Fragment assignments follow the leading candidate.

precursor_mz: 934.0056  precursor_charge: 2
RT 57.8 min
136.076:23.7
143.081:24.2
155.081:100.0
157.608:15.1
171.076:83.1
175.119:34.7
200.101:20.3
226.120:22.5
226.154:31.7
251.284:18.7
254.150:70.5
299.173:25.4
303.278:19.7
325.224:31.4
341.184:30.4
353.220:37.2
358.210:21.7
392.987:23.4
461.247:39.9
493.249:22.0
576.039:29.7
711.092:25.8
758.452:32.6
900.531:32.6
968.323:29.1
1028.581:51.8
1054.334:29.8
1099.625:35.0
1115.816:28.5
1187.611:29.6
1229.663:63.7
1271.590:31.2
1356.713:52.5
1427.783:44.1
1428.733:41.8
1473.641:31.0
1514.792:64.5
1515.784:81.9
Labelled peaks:
- 175.119: y1 +R
- 461.247: y4 +SQA
- 758.452: y7 +AIL
- 900.531: y9 +AA
- 1028.581: y10 +Q
- 1099.625: y11 +A
- 1356.713: y13 +QE
- 1427.783: y14 +A
- 1514.792: y15 +S
- 155.081: b2 +GP
- 254.150: b3 +V
- 353.220: b4 +V
- 226.154: a3
- 325.224: a4
- 143.081: AA internal
- 200.101: AQ internal
- 1515.784: y15 iso1
Peptide candidates: {"GPVVSAQEAQAAAILSQAR": "99%"}
Mods: none; Precursor mass error: +0.4 ppm; Cleavages seen: 11 of 18; Observed mass: 1865.997 Da

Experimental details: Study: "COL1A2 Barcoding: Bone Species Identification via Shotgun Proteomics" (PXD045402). The sample: material: bone; organism: Xiphias gladius (swordfish); extract: EDTA-decalcified, heat-gelatinized collagen, trypsin digest. The sample was digested using trypsin. The instrument was Q Exactive, and the fragmentation method was HCD.